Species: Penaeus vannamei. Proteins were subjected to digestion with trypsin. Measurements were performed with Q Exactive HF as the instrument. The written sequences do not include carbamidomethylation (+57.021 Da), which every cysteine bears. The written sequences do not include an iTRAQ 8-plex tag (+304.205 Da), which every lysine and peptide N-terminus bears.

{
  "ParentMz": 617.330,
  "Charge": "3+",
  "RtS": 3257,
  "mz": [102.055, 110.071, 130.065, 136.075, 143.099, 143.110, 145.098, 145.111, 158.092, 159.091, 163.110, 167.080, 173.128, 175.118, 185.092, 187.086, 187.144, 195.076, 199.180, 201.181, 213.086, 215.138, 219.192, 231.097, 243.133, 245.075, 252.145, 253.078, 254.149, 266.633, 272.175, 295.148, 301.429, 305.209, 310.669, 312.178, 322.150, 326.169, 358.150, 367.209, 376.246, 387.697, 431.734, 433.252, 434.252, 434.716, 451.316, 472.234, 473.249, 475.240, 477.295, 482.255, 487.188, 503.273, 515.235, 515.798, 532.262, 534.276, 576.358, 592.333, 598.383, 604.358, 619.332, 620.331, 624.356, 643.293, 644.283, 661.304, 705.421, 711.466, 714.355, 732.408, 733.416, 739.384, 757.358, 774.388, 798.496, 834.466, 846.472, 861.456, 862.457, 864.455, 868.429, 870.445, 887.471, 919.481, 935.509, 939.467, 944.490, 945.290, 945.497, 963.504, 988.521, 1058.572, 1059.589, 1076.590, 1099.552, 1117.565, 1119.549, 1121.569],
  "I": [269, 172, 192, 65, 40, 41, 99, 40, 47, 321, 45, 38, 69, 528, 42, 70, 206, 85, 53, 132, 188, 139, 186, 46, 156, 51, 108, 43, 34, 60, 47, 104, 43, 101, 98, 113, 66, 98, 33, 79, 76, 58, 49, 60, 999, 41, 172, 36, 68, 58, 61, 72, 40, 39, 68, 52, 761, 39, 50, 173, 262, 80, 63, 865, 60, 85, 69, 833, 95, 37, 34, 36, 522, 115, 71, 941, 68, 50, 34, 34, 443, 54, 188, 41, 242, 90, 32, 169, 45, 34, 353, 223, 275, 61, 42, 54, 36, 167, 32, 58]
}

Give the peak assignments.
175.118: y1 +R | 312.178: y2 +H | 475.240: y3 +Y | 532.262: y4 +G | 266.633: y4(2+) | 661.304: y5 +E | 774.388: y6 +L | 387.697: y6(2+) | 887.471: y7 +I | 988.521: y8 +T | 1117.565: y9 +E | 434.252: b1 +E | 620.331: b2 +W | 733.416: b3 +L | 862.457: b4 +E | 963.504: b5 +T | 1076.590: b6 +I | 158.092: y1-NH3 | 295.148: y2-NH3 | 515.235: y4-NH3 | 643.293: y5-H2O | 644.283: y5-NH3 | 322.150: y5-H2O(2+) | 757.358: y6-NH3 | 870.445: y7-NH3 | 1099.552: y9-H2O | 945.497: b5-H2O | 1058.572: b6-H2O | 592.333: a2 | 705.421: a3 | 834.466: a4 | 935.509: a5 | 187.144: TI-CO internal | 213.086: ET-H2O internal | 215.138: TI internal | 231.097: ET internal | 243.133: LE internal | 358.150: GYH internal | 102.055: immonium E | 110.071: immonium H | 136.075: immonium Y | 159.091: immonium W

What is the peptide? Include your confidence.
EWLETILEGYHR
Certainty: 99%

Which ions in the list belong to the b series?
b1, b2, b3, b4, b5 and b6.